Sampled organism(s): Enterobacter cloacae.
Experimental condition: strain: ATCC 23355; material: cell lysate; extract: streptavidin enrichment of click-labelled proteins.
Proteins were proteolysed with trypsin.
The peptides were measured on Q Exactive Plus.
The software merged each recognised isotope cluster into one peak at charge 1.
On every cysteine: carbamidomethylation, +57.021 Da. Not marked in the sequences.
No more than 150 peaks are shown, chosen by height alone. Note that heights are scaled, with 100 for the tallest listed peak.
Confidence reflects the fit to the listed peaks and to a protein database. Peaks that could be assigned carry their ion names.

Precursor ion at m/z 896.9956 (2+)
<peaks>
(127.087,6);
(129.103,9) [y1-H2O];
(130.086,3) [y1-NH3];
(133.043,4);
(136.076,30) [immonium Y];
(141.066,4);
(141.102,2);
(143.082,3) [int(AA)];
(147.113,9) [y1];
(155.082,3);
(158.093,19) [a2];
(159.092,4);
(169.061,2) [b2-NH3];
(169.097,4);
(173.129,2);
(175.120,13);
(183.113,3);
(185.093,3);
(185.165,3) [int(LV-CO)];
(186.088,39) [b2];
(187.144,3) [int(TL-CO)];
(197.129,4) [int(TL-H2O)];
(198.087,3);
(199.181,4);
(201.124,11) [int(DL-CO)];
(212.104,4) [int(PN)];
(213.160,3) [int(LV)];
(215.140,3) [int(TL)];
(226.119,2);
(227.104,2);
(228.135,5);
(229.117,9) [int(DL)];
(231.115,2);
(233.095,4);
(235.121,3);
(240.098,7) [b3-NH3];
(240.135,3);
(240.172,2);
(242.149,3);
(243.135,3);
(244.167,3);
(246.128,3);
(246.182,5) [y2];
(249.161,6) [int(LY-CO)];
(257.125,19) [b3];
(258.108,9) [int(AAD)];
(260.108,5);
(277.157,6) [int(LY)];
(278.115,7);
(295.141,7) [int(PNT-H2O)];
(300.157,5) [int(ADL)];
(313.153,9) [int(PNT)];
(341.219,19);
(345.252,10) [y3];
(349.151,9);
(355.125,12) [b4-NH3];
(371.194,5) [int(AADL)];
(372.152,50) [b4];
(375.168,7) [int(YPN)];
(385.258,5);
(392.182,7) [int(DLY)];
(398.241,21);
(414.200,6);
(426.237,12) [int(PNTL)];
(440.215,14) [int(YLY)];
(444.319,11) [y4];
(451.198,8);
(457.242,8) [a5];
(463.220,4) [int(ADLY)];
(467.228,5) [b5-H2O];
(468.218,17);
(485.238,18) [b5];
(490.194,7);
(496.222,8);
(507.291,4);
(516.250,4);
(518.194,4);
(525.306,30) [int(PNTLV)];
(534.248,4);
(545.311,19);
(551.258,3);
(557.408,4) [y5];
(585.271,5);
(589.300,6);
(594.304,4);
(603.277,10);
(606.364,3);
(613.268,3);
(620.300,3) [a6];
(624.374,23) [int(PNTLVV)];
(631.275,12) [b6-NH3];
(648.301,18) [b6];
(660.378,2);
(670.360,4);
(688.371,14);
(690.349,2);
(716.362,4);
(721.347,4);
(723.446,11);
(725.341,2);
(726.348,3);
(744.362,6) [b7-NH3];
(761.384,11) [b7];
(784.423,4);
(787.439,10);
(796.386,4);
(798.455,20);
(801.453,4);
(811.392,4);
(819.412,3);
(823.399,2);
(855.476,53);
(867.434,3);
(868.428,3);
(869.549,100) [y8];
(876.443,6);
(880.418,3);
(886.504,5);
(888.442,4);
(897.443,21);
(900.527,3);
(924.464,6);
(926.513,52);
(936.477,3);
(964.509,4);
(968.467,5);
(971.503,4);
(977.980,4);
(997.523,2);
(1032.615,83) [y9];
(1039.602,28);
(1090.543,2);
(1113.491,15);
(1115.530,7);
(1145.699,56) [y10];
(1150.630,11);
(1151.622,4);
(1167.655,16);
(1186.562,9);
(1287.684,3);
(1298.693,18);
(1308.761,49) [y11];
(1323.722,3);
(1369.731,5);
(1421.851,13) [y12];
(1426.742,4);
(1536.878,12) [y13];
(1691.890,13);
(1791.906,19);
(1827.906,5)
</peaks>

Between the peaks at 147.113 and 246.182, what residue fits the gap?
The residue matching the gap of 99.069 is valine (V), residue mass 99.068.

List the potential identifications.
- NAADLYLYPNTLVVVK: 0.99

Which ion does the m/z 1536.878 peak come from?
The signal at m/z 1536.878 is annotated y13: the last 13 residues (DLYLYPNTLVVVK), charge 1+.

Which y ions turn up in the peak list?
y1, y2, y3, y4, y5, y8, y9, y10, y11, y12 and y13.